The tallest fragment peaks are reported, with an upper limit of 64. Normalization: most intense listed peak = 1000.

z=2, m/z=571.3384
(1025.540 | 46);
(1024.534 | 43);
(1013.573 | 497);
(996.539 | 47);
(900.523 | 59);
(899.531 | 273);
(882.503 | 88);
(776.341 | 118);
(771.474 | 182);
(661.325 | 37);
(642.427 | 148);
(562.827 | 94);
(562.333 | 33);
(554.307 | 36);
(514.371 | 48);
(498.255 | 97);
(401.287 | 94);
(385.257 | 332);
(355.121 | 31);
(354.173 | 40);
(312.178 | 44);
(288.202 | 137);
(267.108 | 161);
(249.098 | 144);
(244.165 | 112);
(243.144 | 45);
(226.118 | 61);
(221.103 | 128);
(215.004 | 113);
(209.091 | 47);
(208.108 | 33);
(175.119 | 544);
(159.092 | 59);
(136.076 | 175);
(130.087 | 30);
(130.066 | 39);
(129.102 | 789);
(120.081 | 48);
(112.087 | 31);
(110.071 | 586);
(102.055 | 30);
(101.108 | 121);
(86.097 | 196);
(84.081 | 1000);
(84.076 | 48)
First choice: KNQEQILLR, 99%
Molecular formula: C49H88N16O15 | Theoretical neutral mass: 1140.6615 Da | Matched intensity: 53% | Protein match: Uncharacterized protein (DPMN_172585, A0A9D4E3Y1) | Protein's organism: Dreissena polymorpha | Precursor neutral mass: 1140.662 Da
Identified fragments: 175.119 y1; 288.202 y2; 401.287 y3; 514.371 y4; 642.427 y5; 771.474 y6; 899.531 y7; 1013.573 y8; 243.144 b2; 882.503 y7-NH3; 996.539 y8-NH3; 226.118 b2-NH3; 354.173 b3-NH3; 101.108 a1; 562.333 precursor-H2O++; 562.827 precursor-NH3++; 84.081 K-NH3 immonium; 86.097 L/I immonium; 102.055 E immonium; 112.087 R-NH3 immonium

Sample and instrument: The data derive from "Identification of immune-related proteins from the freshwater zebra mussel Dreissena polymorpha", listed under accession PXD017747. Source organism: Dreissena polymorpha. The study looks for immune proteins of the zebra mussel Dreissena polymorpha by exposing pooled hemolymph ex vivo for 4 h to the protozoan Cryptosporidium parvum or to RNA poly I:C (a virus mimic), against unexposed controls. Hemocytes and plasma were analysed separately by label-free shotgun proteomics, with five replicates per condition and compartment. Digestion: trypsin. MS used: Q Exactive HF.